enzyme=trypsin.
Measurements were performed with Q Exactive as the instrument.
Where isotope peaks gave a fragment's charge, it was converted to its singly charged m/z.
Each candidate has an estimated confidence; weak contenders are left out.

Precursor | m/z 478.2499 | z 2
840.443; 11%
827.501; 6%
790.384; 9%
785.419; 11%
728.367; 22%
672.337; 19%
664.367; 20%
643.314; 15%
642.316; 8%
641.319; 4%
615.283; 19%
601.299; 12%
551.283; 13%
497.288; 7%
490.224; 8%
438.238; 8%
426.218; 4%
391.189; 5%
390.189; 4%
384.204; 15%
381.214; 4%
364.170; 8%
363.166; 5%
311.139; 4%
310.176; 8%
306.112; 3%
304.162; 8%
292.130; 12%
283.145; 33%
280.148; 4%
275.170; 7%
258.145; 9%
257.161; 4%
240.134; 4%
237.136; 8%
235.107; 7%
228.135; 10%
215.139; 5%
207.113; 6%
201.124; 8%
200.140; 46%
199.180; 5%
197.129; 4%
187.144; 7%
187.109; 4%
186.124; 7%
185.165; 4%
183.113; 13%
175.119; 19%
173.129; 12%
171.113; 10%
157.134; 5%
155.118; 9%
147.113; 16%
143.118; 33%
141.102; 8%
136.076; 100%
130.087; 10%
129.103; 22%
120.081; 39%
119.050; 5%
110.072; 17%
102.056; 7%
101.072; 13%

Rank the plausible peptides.
- NLLSM(+15.99)AYK	99%

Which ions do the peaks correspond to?
136.076 imm. Y | 200.140 a2 | 129.103 y1-H2O | 728.367 y6 | 664.367 y6-CH4SO | 615.283 y5 | 147.113 y1 | 551.283 y5-CH4SO | 228.135 b2 | 130.087 y1-NH3 | 310.176 y2 | 381.214 y3 | 306.112 int(SM(+15.99)A)

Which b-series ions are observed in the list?
b2.

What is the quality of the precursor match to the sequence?
Calculated m/z: 478.2495; error: +0.8 ppm.

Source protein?
14-3-3-like protein, putative (Tb11.01.1290, Q383X6), residues 70 to 77.

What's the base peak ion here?
Peak at m/z 136.076, assigned imm. Y: the immonium ion of tyrosine.